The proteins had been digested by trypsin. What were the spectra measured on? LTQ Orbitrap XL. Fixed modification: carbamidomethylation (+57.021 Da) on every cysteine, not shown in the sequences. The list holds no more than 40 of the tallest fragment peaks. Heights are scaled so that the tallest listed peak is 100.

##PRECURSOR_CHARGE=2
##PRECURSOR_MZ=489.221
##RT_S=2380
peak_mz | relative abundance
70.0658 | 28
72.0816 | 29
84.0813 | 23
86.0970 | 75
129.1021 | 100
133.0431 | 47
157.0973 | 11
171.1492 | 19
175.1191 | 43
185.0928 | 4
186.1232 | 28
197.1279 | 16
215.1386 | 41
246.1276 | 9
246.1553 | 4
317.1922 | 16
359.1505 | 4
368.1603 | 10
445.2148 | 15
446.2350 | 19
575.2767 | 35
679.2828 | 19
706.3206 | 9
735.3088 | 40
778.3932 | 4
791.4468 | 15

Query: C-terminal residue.
R, arginine.

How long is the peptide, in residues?
Length: 8 residues.

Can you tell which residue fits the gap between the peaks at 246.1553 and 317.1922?
Taking the difference yields 71.0369, in agreement with alanine (A), residue mass 71.0371.

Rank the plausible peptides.
ELCEEAAR (prob. 0.99)

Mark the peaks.
ion	m/z
y(1)	175.1191
y(2)	246.1553
y(3)	317.1922
y(4)	446.2350
y(5)	575.2767
y(6)	735.3088
y(6)++	368.1603
y(6)-H2O++	359.1505
a(2)	215.1386
imm. L/I	86.0970
imm. C(cam)	133.0431

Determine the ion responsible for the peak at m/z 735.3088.
The identity of the m/z 735.3088 peak is y(6): the last 6 residues (CEEAAR), charge 1+.

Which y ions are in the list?
y1, y2, y3, y4, y5 and y6.